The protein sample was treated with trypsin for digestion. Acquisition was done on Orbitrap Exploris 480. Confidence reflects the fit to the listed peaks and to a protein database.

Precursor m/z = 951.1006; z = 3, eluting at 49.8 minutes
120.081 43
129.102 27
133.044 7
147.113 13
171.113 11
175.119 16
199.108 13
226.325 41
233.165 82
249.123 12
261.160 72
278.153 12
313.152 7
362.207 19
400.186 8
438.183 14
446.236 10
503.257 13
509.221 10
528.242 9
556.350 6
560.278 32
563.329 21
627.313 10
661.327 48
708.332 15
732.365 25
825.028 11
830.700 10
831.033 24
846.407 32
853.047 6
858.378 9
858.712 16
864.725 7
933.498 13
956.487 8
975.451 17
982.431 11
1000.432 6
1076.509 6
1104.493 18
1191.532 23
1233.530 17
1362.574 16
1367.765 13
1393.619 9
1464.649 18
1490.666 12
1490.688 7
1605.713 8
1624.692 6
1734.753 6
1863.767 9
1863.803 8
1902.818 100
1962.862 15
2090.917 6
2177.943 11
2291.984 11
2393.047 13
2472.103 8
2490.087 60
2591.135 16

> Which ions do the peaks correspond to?
a2 (233.165), b2 (261.160), y23 (2490.087), y7 (661.327), F immonium (120.081), y9 (846.407), y6 (560.278), y8 (732.365), y23^3+ isotope (831.033), b3 (362.207), y11 (1104.493), y12 (1233.530), y10 (975.451), y13 (1362.574), y1 (175.119), y24 (2591.135), y18 (1962.862), y22 (2393.047), y5 (503.257), internal TP (199.108), internal FT (249.123), y14 (1490.666), y20 (2177.943), internal TP-28 (171.113), y4 (446.236), internal PTNSQV (627.313), y23^3+ (830.700), y17 (1863.767), internal PTNSQ (528.242), y23-18 (2472.103), internal PTNS (400.186), y15 (1605.713), internal PTN (313.152), y19 (2090.917), y16 (1734.753)

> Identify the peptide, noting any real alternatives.
LFTPTNSQVEEDKEEEENATGGPSSR [very high, 99%]